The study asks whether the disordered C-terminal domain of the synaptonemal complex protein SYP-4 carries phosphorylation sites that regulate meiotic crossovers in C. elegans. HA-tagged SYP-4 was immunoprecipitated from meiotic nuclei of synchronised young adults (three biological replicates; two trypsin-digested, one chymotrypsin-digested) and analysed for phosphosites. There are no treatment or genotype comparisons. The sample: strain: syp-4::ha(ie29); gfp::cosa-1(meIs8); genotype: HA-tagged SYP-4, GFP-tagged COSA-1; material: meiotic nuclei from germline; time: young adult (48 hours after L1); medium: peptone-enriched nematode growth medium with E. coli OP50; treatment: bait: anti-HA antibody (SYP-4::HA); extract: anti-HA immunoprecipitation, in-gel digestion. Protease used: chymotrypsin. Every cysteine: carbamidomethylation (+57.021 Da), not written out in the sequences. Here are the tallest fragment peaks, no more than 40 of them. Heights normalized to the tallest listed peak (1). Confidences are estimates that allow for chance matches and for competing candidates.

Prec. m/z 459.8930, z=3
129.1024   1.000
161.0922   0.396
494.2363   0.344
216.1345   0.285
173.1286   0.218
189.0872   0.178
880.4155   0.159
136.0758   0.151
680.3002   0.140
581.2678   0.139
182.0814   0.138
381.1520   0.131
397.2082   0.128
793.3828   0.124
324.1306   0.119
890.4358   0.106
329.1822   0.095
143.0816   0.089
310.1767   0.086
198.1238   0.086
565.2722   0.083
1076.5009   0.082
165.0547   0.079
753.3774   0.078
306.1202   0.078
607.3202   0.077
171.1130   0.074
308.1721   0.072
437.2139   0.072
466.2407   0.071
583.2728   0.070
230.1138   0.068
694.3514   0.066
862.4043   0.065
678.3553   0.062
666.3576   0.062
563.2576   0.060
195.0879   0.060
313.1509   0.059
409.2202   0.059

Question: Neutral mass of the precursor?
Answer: 1376.657 Da; that is (m/z − 1.00728) times 3.

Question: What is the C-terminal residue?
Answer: Tyrosine, written Y.

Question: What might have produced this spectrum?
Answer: TSLGEHGIADSKY [firm, 99%]

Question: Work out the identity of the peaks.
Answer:
immonium Y	136.0758
a(2)+	161.0922
y(1)+	182.0814
b(2)+	189.0872
internal GEH-H2O	306.1202
internal HGI	308.1721
y(2)+	310.1767
b(6)++	313.1509
internal GEH	324.1306
internal GEHG	381.1520
y(3)+	397.2082
y(8)-NH3++	437.2139
y(5)+	583.2728
y(7)+	753.3774
y(8)+	890.4358
y(10)+	1076.5009